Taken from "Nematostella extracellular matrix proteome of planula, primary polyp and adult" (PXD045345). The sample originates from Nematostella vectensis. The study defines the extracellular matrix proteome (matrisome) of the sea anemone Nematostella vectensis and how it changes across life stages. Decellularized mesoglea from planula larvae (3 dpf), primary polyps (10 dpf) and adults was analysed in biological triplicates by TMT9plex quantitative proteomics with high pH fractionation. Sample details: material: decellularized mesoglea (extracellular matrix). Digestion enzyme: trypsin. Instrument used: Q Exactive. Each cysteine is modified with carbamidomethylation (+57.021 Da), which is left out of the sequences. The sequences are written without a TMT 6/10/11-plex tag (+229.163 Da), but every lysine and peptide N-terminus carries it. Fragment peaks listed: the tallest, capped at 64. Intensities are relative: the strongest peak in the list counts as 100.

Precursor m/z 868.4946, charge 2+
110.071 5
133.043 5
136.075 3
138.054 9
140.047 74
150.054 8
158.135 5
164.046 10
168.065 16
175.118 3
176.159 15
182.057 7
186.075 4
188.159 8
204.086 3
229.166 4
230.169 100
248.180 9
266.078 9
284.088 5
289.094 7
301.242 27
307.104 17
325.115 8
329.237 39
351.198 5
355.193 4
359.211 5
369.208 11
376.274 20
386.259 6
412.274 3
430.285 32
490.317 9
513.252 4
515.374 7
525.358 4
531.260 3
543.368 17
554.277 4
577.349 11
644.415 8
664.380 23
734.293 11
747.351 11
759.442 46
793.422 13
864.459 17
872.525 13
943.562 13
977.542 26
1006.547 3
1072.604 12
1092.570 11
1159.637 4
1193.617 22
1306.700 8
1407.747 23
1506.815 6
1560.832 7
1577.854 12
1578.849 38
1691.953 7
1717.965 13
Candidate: VTITDLAESSNK
Confidence: near certain
Close rivals: nothing close
Formula: C69[13C]8H132N16[15N]2O26
Calculated mass: 1734.9769 Da
Error: -1.3 ppm
Matched intensity: 57%
Cleavages seen: 11 of 11
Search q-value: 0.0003
Taxon: Nematostella vectensis
Precursor neutral mass: 1734.975 Da
Residues the ladder does not order: none
Labelled peaks: y1 at 376.274, y2 at 490.317, y3 at 577.349, y4 at 664.380, y5 at 793.422, y6 at 864.459, y7 at 977.542, y8 at 1092.570, y9 at 1193.617, y10 at 1306.700, y11 at 1407.747, b1 at 329.237, b2 at 430.285, b3 at 543.368, b4 at 644.415, b5 at 759.442, b6 at 872.525, b7 at 943.562, b8 at 1072.604, b9 at 1159.637, b2-H2O at 412.274, b3-H2O at 525.358, a1 at 301.242, a3 at 515.374, whole tag at 230.169